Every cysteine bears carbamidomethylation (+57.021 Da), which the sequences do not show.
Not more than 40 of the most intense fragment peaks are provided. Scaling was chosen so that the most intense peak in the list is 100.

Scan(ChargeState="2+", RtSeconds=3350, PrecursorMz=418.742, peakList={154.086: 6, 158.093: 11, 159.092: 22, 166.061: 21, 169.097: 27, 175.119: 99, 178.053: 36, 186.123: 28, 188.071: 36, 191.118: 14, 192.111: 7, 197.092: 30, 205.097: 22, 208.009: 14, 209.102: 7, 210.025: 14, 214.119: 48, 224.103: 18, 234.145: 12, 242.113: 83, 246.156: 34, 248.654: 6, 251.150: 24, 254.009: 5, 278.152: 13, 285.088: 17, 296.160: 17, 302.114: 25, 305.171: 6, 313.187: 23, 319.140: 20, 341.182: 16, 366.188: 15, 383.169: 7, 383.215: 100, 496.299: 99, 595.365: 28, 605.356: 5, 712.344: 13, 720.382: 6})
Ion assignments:
175.12 → y1
246.16 → y2
383.22 → y3
496.30 → y4
248.65 → y4 2+
595.37 → y5
242.11 → b2
341.18 → b3
158.09 → y1-NH3
366.19 → y3-NH3
224.10 → b2-H2O
214.12 → a2
313.19 → a3
209.10 → int. HA
251.15 → int. IH
Hits:
* [Formyl]-VNVIHAR | 85%
* another sequence or form | 15%
Molecular formula: C36H61N13O10
Backbone bonds with an ion: 5 of 6
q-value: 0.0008
Order not shown by the fragments: V1-N2

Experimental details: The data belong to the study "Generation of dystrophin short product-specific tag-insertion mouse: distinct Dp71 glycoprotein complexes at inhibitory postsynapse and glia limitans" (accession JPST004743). The origin of the sample is Mus musculus. Digestion protease: trypsin. Instrument and fragmentation method: Q Exactive, HCD.